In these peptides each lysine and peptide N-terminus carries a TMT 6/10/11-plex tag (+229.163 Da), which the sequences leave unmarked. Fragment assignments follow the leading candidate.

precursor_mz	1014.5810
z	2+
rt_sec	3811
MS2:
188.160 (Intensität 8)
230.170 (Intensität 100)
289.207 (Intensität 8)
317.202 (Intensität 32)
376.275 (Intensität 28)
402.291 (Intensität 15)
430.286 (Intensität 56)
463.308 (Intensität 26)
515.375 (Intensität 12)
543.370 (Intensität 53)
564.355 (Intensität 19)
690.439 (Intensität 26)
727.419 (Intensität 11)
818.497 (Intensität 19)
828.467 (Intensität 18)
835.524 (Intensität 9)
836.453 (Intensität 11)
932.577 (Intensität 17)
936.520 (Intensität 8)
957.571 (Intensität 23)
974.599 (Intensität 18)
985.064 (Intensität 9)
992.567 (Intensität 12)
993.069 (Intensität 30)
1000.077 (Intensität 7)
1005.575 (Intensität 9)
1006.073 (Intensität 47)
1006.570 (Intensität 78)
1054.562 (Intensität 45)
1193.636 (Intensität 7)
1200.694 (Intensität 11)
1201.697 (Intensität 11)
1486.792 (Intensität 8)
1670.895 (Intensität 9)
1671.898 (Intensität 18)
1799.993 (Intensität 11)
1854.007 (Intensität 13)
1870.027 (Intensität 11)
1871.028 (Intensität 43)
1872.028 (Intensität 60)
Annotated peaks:
| m/z | ion |
|---|---|
| 376.275 | y1 +K |
| 463.308 | y2 +S |
| 564.355 | y3 +T |
| 727.419 | y4 +Y |
| 828.467 | y5 +T |
| 1054.562 | y7 +PE |
| 317.202 | b1 +S |
| 430.286 | b2 +L |
| 543.370 | b3 +I |
| 690.439 | b4 +F |
| 818.497 | b5 +Q |
| 974.599 | b6 +R |
| 1200.694 | b8 +PE |
| 1193.636 | y8-NH3 |
| 957.571 | b6-NH3 |
| 289.207 | a1 |
| 402.291 | a2 |
| 515.375 | a3 |
| 1005.575 | precursor-H2O++ |
| 1006.073 | precursor-NH3++ |
| 230.170 | cleaved tag |
| 1006.570 | precursor-NH3++ isotope |
| 1201.697 | b8 isotope |
Shortlist:
1) SLIFQRPETYTSK: 99%
Chemical formula: C87[13C]8H152N20[15N]2O26
Monoisotopic mass: 2027.1457 Da
Precursor mass error: +0.9 ppm
Bonds covered: 11 of 12
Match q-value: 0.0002
Observed mass: 2027.147 Da

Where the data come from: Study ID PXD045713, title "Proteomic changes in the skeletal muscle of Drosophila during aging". The sample analysed here came from Drosophila melanogaster. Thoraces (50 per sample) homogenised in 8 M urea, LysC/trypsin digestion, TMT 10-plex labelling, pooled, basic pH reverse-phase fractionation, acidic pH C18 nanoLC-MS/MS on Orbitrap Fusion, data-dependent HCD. Conditions of this sample: run type: fraction series; strain: w1118; material: thorax (skeletal muscle), male; mixed conditions: age 1 week and 8 weeks; fraction: 12. The proteins underwent trypsin digestion. MS/MS on Orbitrap Fusion, fragmentation by HCD.